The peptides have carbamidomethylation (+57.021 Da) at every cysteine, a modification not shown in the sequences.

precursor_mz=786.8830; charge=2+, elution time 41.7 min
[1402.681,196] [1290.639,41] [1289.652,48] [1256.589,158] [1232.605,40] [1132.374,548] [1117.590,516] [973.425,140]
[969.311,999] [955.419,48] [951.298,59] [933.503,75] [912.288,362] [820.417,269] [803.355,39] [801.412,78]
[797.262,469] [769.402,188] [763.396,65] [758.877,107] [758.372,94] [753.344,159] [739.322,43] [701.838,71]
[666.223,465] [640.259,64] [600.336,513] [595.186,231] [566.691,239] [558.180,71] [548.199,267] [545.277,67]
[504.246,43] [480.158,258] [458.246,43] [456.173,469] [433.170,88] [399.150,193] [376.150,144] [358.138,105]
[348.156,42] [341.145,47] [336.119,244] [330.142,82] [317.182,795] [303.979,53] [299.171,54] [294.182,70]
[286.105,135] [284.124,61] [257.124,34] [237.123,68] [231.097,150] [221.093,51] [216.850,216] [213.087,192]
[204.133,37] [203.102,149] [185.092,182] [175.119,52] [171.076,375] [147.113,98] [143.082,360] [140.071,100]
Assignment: GP(+15.99)P(+15.99)GDP(+15.99)AIGYP(+15.99)GLP(+15.99)GK, probability 75%
Measured neutral mass: 1571.751 Da
Fragment annotation:
143.082,a2
147.113,y1
171.076,b2
185.092,internal P(+15.99)A
204.133,y2
221.093,internal GY
284.124,b3
286.105,internal P(+15.99)GD
299.171,y3-H2O
317.182,y3
341.145,b4
399.150,internal P(+15.99)P(+15.99)GD
456.173,b5
600.336,y6
640.259,b7
701.838,y14^2
753.344,b8
758.372,y15^2
758.877,y15^2 M+1
763.396,y7
820.417,y8
933.503,y9
955.419,b10-H2O
973.425,b10
1117.590,y11
1232.605,y12
1256.589,b13
1289.652,y13
1402.681,y14

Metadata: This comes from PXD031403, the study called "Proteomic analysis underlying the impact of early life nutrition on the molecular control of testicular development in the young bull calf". Organism(s): Bos taurus. The sample: material: testes parenchyma. Proteolysis: trypsin. Acquisition details: instrument Q Exactive, fragmentation HCD.